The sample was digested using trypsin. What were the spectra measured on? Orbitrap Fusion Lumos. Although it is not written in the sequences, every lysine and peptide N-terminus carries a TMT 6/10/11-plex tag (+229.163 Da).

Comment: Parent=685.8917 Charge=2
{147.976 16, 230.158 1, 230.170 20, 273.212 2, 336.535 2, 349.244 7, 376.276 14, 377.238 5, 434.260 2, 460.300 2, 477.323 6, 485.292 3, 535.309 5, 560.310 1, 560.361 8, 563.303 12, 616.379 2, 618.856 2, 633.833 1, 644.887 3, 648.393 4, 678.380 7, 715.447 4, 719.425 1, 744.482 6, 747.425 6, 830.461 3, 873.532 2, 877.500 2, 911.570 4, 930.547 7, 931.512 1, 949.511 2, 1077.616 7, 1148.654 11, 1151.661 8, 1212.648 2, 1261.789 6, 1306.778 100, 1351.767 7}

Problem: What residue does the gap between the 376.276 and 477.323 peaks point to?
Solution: Gap 101.047: threonine (T), residue mass 101.048.

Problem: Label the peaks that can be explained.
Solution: 230.170 (whole tag) | 376.276 (y1) | 563.303 (b3) | 560.361 (y3-CH4SO) | 349.244 (a1) | 930.547 (y7-CH4SO) | 747.425 (b5) | 744.482 (y5-CH4SO) | 477.323 (y2) | 377.238 (b1) | 535.309 (a3) | 830.461 (b6-CH4SO) | 460.300 (y2-NH3) | 434.260 (b2) | 719.425 (a5) | 931.512 (b7-CH4SO)

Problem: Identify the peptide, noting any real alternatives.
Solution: FGELAM[+15.9949]TK
Posterior probability: 99%
Not ruled out: -

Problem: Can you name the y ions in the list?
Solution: y1 and y2.

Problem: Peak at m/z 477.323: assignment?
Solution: m/z 477.323 corresponds to y2, i.e. the last 2 residues (TK), charge 1+.

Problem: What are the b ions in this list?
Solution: b1, b2, b3 and b5.

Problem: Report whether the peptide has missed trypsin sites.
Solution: It has none.